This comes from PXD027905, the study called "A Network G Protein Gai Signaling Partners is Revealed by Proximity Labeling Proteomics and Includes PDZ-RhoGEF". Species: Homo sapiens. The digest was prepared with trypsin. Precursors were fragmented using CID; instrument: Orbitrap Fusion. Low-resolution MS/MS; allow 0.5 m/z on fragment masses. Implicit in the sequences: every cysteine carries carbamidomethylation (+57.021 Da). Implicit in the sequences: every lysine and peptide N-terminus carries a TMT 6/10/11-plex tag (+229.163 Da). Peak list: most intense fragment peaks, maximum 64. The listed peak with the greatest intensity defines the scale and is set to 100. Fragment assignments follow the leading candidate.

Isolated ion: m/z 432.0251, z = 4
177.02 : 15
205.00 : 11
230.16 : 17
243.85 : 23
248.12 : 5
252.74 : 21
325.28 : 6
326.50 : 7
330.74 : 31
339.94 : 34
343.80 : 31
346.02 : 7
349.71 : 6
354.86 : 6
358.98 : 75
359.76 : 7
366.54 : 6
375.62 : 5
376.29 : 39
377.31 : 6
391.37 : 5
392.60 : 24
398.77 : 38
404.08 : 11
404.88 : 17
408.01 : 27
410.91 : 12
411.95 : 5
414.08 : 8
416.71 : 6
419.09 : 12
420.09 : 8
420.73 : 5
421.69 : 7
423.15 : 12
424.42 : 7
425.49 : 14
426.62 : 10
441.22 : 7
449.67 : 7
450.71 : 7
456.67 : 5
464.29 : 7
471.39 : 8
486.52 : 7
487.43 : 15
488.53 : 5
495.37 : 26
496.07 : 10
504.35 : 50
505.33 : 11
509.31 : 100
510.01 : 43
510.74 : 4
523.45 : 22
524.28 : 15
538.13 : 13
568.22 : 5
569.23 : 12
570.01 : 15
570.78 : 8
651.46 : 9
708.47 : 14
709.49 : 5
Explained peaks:
376.29: y1 +K
504.35: y2 +Q
252.74: y2^2
651.46: y3 +F
708.47: y4 +G
354.86: y4^2
423.15: y5^2 +H
343.80: b2^2 +VK
392.60: b3^2 +P
509.31: b5^2 +PH
339.94: b5^3
538.13: b6^2 +G
358.98: b6^3
377.31: y1 isotope
505.33: y2 isotope
709.49: y4 isotope
Possible identities:
- VKPPHGFQK 99%
Modified residues: only the fixed ones; Elemental formula: C73[13C]12H136N17[15N]3O17; Theoretical neutral mass: 1724.0706 Da; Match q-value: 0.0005; Source protein: Lethal(3)malignant brain tumor-like protein 3 (L3MBTL3, Q96JM7); Position in protein: 469-477; Precursor neutral mass: 1724.071 Da